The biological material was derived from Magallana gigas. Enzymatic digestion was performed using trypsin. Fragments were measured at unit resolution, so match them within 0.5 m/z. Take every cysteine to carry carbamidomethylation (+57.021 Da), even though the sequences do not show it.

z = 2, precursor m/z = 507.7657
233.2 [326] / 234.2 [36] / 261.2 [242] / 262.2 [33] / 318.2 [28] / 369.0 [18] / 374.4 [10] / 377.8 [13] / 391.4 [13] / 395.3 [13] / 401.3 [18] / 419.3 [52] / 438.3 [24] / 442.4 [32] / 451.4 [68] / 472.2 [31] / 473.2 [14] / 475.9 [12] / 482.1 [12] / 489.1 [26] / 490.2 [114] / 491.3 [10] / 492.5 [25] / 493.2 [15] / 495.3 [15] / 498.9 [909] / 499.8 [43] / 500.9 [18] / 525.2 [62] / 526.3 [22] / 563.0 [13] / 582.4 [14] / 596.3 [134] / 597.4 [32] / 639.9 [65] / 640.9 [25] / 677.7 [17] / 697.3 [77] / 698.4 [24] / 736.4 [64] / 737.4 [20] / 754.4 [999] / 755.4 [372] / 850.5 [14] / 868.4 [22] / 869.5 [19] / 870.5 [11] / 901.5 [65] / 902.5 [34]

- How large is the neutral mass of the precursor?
  By the relation M = (m/z − 1.00728) × 2, M is 1013.517 Da.

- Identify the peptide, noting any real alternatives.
  LFGTASYQK
Assignment confidence: near certain

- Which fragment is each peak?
  438.3 y3, 525.2 y4, 596.3 y5, 697.3 y6, 754.4 y7, 901.5 y8, 451.4 y8^2, 261.2 b2, 318.2 b3, 419.3 b4, 490.2 b5, 868.4 b8, 736.4 y7-18, 472.2 b5-18, 233.2 a2, 498.9 precursor-18^2, 491.3 b5 13C, 526.3 y4 13C, 597.4 y5 13C, 698.4 y6 13C, 755.4 y7 13C, 902.5 y8 13C

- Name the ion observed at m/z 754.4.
  What appears at m/z 754.4 is y7, namely the last 7 residues (GTASYQK), charge 1+.

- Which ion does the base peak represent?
  The identity of the m/z 754.4 peak is y7: the last 7 residues (GTASYQK), charge 1+.

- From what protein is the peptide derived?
  Synaptic vesicle membrane protein VAT-1-like protein (CGI_10017469, K1Q9Q6), residues 198 to 206 (shared; other genes: 2).

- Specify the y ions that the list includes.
  y3, y4, y5, y6, y7 and y8.